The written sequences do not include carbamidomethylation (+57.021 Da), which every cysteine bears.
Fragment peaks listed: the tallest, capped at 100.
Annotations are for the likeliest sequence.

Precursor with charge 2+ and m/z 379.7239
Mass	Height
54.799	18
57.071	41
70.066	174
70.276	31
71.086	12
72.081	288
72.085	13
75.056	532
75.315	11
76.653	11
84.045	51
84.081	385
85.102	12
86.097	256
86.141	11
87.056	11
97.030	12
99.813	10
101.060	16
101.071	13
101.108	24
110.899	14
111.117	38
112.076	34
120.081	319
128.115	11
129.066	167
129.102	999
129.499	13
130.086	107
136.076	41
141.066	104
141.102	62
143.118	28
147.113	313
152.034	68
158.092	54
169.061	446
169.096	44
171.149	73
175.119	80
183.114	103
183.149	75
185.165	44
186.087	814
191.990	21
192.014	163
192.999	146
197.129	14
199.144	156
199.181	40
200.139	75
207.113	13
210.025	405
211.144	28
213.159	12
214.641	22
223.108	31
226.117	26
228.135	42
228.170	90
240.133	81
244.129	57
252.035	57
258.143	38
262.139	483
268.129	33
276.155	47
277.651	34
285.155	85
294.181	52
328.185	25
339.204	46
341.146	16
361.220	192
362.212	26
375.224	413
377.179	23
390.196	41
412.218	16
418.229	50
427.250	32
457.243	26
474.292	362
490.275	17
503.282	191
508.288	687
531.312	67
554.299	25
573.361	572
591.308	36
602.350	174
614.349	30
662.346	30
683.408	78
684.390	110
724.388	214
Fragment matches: 129.102 [y1-H2O]; 186.087 [b2]; 573.361 [y5]; 262.139 [y2]; 169.061 [b2-NH3]; 375.224 [y3]; 84.081 [imm. K-NH3]; 474.292 [y4]; 147.113 [y1]; 72.081 [imm. V]; 86.097 [imm. L/I]; 684.390 [y6-NH3]; 130.086 [y1-NH3]; 285.155 [b3]; 683.408 [y6-H2O]; 244.129 [y2-H2O]; 158.092 [a2]; 84.045 [imm. Q-NH3]; 268.129 [b3-NH3]; 328.185 [int VID]; 101.108 [imm. K]; 101.071 [imm. Q]
Proposed peptides:
* GQVVIDK, 98%
PTMs: none
Theoretical neutral mass: 757.4334 Da
Error: -0.2 ppm
Explained intensity: 51%
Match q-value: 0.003
Protein match: Large ribosomal subunit protein bL32 (rpmF, A5FM90)
Protein positions: 53-59
Protein's organism: Flavobacterium johnsoniae
Measured neutral mass: 757.433 Da
Order taken from the database: G1-Q2

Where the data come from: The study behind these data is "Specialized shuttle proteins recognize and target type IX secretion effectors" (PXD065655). The sample is from Flavobacterium johnsoniae. Recorded for this sample: strain: CJ1827 (streptomycin-resistant derivative of ATCC 17061); material: cell lysate; medium: Casitone Yeast Extract (CYE); extract: anti-GFP co-immunoprecipitation after DSSO cross-linking. The peptides result from digestion with trypsin. The peptides were measured on Q Exactive Plus. Peaks come from MaxQuant's processed lists, in which most multiply charged fragments are given as 1+.